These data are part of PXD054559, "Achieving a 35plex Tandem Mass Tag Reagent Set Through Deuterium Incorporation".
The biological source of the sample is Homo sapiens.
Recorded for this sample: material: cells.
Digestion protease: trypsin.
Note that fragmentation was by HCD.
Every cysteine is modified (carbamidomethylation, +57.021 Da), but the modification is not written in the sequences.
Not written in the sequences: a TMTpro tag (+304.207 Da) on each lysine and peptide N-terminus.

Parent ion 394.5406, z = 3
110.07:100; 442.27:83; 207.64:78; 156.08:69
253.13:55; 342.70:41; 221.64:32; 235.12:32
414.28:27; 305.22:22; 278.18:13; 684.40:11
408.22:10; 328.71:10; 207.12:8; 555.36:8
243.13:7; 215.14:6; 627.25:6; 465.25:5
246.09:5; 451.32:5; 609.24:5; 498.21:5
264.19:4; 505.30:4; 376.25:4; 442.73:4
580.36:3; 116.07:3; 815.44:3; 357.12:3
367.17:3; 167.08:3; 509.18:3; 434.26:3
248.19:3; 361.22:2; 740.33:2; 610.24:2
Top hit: HLEMNPH, probability 99%
Modifications: only the fixed ones; Formula: C45[13C]7H81N13[15N]2O14S; Theoretical neutral mass: 1180.5984 Da; Precursor mass error: +1.4 ppm; Intensity explained: 79%; Backbone bonds with an ion: 6 of 6; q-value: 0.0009; Taxon: Homo sapiens; Measured neutral mass: 1180.600 Da; Cleavage: one end was not made by the enzyme; Order not fixed by the main ion series: none
Fragment assignments: 110.07: immonium H | 442.27: b1 | 156.08: y1 | 253.13: y2 | 342.70: b3 2+ | 221.64: b1 2+ | 235.12: y2-H2O | 414.28: a1 | 305.22: tag ion | 278.18: b2 2+ | 684.40: b3 | 408.22: b4 2+ | 555.36: b2 | 243.13: int. LE | 215.14: int. LE-CO | 627.25: y5 | 465.25: b5 2+ | 246.09: int. MN | 609.24: y5-H2O | 498.21: y4 | 815.44: b4 | 367.17: y3 | 740.33: y6